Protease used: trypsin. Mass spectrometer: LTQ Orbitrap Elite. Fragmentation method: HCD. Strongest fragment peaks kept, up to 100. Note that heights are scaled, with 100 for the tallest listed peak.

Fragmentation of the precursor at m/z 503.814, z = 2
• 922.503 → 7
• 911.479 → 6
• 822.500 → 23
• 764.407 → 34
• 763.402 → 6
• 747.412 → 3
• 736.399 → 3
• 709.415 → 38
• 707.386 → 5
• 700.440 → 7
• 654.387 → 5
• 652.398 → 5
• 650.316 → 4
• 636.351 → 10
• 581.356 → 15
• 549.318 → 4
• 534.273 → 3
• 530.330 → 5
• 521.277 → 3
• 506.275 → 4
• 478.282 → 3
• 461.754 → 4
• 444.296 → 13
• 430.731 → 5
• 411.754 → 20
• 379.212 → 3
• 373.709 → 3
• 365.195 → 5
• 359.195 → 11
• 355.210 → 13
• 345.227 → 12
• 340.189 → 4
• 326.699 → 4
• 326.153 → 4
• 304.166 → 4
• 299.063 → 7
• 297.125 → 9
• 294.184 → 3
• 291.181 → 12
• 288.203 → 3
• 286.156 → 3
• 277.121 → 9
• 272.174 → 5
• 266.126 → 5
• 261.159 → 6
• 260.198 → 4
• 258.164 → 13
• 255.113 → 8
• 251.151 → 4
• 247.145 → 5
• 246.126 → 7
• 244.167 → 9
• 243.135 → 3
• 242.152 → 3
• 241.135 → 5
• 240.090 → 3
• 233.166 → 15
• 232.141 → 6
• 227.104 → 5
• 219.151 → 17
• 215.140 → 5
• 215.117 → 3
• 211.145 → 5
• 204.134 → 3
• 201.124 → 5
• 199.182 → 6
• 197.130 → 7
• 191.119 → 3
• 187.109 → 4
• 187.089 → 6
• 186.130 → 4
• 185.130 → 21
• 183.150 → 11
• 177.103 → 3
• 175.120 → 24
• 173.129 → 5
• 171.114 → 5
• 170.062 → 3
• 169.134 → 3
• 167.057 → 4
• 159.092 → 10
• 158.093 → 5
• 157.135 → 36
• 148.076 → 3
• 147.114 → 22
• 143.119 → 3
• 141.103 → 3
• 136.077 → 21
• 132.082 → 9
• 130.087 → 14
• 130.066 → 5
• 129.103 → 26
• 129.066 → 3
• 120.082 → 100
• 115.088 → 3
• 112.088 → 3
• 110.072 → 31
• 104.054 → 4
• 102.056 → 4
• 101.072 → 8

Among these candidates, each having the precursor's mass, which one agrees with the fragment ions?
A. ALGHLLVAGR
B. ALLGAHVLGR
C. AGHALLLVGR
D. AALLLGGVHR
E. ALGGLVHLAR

Option B: ALLGAHVLGR.

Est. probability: 99%
Identified fragments:
| m/z | ion |
|---|---|
| 709.415 | y7 |
| 157.135 | a2 |
| 110.072 | H immonium |
| 175.120 | y1 |
| 822.500 | y8 |
| 185.130 | b2 |
| 411.754 | y8++ |
| 581.356 | y5 |
| 444.296 | y4 |
| 355.210 | y7++ |
| 291.181 | y5++ |
| 345.227 | y3 |
| 232.141 | y2 |
| 652.398 | y6 |
| 365.195 | GAHV internal |
| 266.126 | GAH internal |
| 158.093 | y1-NH3 |
| 326.699 | y6++ |
| 112.088 | R-NH3 immonium |
| 242.152 | LGA internal |
| 379.212 | LGAH internal |
| 215.117 | y2-NH3 |